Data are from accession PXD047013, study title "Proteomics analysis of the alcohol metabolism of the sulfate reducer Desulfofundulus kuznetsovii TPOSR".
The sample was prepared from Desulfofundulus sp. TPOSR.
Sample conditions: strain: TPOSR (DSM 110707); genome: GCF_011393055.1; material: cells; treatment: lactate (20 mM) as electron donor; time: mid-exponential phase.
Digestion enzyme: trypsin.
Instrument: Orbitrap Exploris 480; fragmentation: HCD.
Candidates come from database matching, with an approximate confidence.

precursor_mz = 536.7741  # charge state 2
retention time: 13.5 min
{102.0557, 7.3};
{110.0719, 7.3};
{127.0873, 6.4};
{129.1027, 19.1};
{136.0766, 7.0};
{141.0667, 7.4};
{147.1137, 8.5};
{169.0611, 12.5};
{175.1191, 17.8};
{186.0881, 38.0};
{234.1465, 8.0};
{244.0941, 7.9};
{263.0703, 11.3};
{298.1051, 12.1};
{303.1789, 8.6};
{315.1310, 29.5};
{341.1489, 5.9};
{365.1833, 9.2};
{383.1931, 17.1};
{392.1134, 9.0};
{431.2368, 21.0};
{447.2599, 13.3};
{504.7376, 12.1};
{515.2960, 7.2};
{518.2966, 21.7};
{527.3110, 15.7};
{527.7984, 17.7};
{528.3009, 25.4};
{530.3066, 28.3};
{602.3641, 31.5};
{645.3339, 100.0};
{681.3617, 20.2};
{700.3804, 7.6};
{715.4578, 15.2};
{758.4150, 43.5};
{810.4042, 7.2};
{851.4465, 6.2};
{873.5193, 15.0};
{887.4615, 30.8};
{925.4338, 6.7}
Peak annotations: 645.3339 y6, 758.4150 y7, 186.0881 b2, 887.4615 y8, 315.1310 b3, 530.3066 y5, 431.2368 y4, 175.1191 y1, 169.0611 b2-NH3, 298.1051 b3-NH3, 303.1789 y3, 244.0941 int. NE, 102.0557 imm E
Likeliest peptide: ANEIDVQAGR (prob. 99%)
PTMs: none | Molecular formula: C43H73N15O17 | Calculated monoisotopic mass: 1071.5309 Da | Mass error: +2.6 ppm | Matched intensity: 51% | Cleavages seen: 7 of 9 | Observed mass: 1071.534 Da | Cleavage: one end was not made by the enzyme